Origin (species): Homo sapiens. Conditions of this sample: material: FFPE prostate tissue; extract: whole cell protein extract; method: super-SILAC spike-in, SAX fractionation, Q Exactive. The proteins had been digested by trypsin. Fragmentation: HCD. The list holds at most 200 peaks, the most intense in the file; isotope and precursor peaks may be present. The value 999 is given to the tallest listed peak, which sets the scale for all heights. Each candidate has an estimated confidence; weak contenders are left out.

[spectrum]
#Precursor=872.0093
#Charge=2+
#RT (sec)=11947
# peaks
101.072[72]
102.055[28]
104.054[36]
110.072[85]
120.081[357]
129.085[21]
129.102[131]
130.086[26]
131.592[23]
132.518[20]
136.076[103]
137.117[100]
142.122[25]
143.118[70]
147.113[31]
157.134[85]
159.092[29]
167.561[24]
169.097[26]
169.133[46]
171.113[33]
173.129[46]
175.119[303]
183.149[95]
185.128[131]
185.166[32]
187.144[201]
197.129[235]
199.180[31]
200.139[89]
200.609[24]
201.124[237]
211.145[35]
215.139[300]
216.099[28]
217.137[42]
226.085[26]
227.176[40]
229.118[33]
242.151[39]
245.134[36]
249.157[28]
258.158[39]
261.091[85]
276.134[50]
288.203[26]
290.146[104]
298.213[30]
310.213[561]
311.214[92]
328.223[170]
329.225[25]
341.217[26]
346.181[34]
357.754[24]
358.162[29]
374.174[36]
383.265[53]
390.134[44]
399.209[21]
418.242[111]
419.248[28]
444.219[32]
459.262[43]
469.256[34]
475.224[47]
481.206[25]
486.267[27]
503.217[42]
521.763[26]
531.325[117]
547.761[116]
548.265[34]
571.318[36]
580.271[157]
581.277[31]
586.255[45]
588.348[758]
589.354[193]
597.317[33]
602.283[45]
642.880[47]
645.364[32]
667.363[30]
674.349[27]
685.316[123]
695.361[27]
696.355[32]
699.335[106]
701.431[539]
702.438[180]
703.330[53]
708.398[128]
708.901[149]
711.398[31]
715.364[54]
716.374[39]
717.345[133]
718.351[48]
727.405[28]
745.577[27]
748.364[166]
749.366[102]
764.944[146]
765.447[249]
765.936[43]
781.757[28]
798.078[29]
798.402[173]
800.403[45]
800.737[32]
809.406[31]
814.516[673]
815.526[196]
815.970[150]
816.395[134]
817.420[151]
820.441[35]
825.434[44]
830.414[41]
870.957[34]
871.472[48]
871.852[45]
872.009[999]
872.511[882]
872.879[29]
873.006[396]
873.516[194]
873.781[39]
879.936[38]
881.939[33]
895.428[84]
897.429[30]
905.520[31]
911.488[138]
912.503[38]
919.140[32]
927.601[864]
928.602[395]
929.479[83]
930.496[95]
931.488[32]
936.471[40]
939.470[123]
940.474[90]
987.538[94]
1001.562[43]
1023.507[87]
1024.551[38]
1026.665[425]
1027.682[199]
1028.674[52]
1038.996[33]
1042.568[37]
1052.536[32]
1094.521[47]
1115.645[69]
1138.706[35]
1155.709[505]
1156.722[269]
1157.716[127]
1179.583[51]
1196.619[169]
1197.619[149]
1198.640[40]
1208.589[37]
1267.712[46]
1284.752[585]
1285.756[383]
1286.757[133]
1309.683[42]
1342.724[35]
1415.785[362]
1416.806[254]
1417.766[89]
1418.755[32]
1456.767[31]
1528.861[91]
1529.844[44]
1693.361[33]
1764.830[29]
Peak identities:
ion	m/z
y1 +R	175.119
y2 +D	290.146
y3 +K	418.242
y4 +L	531.325
y5 +G	588.348
y6 +L	701.431
y7 +L	814.516
y8 +L	927.601
y9 +V	1026.665
y10 +E	1155.709
y11 +E	1284.752
y11(2+)	642.880
y12 +M	1415.785
y12(2+)	708.398
y13 +L	1528.861
y13(2+)	764.944
b2 +LT	215.139
b3 +L	328.223
b4 +M	459.262
b6 +EE	717.345
y5-17	571.318
y11-17	1267.712
b2-18	197.129
b3-18	310.213
b6-18	699.335
b7-18	798.402
b8-18	911.488
a2	187.144
precursor(2+)	872.009
internal LG-28	143.118
internal LG	171.113
internal LL-28	199.180
internal EV-28	201.124
internal LM-28	217.137
internal LL	227.176
internal EV	229.118
internal LM	245.134
internal ME	261.091
internal TLM	346.181
internal EEV	358.162
internal LME	374.174
internal MEE	390.134
internal TLME	475.224
internal LMEE	503.217
Imm-E	102.055
Imm-M	104.054
b3-18 iso1	311.214
b3 iso1	329.225
y3 iso1	419.248
y5 iso1	589.354
y6 iso1	702.438
y12(2+) iso1	708.901
b6 iso1	718.351
y13(2+) iso1	765.447
y7 iso1	815.526
precursor(2+) iso1	872.511
precursor(2+) iso2	873.006
y8 iso1	928.602
y10 iso1	1156.722
y10 iso2	1157.716
y11 iso1	1285.756
y11 iso2	1286.757
Sequence: LTLMEEVLLLGLKDR
Confidence: high, 99%
Mods: none
Formula: C78H139N19O23S
Monoisotopic mass: 1742.0012 Da
Error: +1.6 ppm
Cleavages seen: 13 of 14
Protein: Golgi phosphoprotein 3 (GOLPH3, Q9H4A6)
Location: 60-74
Organism: Homo sapiens